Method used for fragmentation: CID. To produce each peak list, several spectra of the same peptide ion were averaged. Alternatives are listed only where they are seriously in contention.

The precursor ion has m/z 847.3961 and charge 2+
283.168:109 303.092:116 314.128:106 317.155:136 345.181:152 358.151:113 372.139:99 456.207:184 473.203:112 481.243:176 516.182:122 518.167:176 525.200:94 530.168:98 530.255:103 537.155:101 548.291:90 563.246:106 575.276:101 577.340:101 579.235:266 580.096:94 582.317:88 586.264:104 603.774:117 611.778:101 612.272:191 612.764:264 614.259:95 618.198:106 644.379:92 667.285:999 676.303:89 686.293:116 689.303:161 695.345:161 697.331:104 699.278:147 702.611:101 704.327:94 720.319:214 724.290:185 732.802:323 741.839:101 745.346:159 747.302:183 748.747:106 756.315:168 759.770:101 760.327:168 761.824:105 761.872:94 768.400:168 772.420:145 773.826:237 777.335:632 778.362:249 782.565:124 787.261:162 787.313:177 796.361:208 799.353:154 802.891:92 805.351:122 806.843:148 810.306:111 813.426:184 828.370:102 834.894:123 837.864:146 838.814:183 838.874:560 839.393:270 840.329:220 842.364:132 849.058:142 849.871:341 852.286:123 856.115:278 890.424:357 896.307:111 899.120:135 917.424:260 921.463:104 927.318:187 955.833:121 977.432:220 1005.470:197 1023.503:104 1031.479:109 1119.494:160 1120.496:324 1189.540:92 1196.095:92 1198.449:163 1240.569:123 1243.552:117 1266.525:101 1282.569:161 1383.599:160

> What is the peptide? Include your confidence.
PNVTYNDIGGC[+57.0215]DIQK
Confidence: almost certain
Also possible: n/a

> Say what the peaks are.
283.168 a3+; 575.276 b5+; 689.303 b6+; 720.319 y6+; 741.839 y13++; 760.327 y7-NH3+; 777.335 y7+; 787.313 b7-NH3+; 838.874 parent-NH3++; 890.424 y8+; 917.424 b8+; 1005.470 y9+; 1031.479 b10+; 1119.494 y10+; 1282.569 y11+; 1383.599 y12+

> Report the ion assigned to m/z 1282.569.
For m/z 1282.569, the assignment is y11+: the last 11 residues (YNDIGGCDIQK), charge 1+.